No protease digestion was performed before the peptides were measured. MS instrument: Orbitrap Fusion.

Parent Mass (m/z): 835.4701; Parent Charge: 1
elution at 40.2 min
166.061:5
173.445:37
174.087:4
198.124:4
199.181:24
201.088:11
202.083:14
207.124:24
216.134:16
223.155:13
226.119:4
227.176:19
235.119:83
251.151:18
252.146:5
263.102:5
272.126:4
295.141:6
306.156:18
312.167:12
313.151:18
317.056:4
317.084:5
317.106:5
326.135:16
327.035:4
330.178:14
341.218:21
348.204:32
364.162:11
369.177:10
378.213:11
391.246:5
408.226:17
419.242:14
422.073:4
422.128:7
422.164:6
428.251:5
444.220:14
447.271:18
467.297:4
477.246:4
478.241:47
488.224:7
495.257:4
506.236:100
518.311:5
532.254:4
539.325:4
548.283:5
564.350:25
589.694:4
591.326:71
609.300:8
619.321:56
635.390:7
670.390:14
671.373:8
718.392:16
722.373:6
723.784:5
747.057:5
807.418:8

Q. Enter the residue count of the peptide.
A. Residues: 8.

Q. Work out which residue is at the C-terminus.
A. It is valine (V).

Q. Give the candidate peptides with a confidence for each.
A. AEAPHIVV, near certain

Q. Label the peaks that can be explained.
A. y_4 at 467.297, y_5 at 564.350, y_6 at 635.390, b_2 at 201.088, b_3 at 272.126, b_4 at 369.177, b_5 at 506.236, b_6 at 619.321, b_7 at 718.392, b_5-H2O at 488.224, a_5 at 478.241, a_6 at 591.326, int. APH at 306.156, int. PHI at 348.204, int. APHI at 419.242, int. PHIV at 447.271

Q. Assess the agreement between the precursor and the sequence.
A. From the calculated m/z, 835.4672, an error of +3.4 ppm follows.